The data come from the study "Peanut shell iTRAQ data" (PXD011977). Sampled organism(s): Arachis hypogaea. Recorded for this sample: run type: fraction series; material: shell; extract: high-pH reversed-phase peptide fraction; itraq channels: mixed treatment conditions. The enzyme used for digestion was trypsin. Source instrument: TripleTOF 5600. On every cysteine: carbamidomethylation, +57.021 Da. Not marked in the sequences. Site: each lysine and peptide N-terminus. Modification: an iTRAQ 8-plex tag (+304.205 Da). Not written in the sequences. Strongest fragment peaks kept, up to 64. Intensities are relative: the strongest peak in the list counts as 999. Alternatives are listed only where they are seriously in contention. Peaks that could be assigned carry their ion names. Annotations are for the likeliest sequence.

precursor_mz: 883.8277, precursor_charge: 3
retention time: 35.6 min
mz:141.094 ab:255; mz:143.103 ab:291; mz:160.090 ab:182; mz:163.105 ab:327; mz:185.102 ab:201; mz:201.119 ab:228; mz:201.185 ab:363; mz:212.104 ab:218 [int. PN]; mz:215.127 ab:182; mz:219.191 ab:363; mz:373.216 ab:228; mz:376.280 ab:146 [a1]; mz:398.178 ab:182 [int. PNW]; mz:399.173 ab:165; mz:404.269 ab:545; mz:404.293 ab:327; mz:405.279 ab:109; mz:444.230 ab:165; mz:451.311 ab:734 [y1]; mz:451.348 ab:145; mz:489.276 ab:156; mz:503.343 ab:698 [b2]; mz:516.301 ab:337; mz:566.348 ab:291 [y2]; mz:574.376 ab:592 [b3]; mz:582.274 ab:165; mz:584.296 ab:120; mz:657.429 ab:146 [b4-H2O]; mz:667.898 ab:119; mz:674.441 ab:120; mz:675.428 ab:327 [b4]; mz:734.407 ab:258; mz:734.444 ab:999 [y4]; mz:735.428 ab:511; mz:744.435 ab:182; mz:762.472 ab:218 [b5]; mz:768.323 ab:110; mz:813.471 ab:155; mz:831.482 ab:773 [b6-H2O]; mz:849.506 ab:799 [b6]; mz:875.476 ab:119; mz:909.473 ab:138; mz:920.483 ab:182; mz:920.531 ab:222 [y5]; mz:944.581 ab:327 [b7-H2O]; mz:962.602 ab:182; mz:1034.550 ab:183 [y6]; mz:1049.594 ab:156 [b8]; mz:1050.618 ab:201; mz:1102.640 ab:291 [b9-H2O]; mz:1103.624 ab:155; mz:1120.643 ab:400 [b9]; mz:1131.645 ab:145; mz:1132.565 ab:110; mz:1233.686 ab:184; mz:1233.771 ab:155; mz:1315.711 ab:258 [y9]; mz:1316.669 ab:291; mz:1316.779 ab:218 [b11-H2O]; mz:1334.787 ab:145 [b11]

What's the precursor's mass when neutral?
With 1.00728 as the proton mass, (m/z − 1.00728) × 3 = 2648.461 Da.

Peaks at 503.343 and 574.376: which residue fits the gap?
Between the peaks lies a gap of 71.033, matching alanine (A), for which the residue mass is 71.037.

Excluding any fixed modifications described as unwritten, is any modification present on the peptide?
Nope.

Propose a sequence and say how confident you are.
VVATSSISAITPSPNWPADK
Confidence: firm

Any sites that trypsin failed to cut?
Zero.

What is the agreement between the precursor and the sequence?
The calculated m/z comes out at 883.8284, for an error of -0.8 ppm.

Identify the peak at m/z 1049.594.
It is b8 at m/z 1049.594: the first 8 residues (VVATSSIS), charge 1+.

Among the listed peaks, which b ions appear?
b2, b3, b4, b5, b6, b8, b9 and b11.